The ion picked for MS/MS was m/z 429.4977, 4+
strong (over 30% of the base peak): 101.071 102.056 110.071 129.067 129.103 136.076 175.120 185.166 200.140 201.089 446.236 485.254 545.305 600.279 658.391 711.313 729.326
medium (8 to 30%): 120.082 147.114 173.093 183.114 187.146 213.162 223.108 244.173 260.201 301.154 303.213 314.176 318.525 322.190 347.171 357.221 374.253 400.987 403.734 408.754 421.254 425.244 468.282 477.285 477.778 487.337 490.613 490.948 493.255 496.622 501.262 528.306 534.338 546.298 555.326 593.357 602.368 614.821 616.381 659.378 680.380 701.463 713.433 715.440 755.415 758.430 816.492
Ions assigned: y1 175.120; y2 303.213; y3 374.253; y4 487.337; y4++ 244.173; y5 602.368; y6 715.440; y7 816.492; y7++ 408.754; y8++ 477.285; y8+++ 318.525; y10++ 555.326; y12++ 680.380; y13+++ 496.622; y14++++ 400.987; b11++ 614.821; y3-NH3 357.221; y8-H2O++ 468.282; a2 200.140; precursor-NH3++++ 425.244; imm H 110.071; imm Y 136.076
Best candidate: NLKSYGVHTLDLAKR 0.99
Theoretical neutral mass: 1713.9526 Da
Share of listed intensity explained: 30%
Bond coverage: 12 of 14
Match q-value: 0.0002
Taxon: Acididesulfobacillus acetoxydans
Measured neutral mass: 1713.962 Da

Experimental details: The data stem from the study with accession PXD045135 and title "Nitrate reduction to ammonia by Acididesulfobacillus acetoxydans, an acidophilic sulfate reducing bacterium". Sample origin: Acididesulfobacillus acetoxydans. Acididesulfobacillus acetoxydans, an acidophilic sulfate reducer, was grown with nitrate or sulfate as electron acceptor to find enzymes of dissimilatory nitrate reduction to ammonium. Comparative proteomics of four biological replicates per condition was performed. Sample details: strain: DSM 29876; material: cells; medium: anoxic basal medium with glycerol and yeast extract; time: mid-exponential phase; treatment: sulfate as electron acceptor (20 mM sulfate). Proteolysis: trypsin. MS instrument: Orbitrap Exploris 480 | fragmentation: HCD.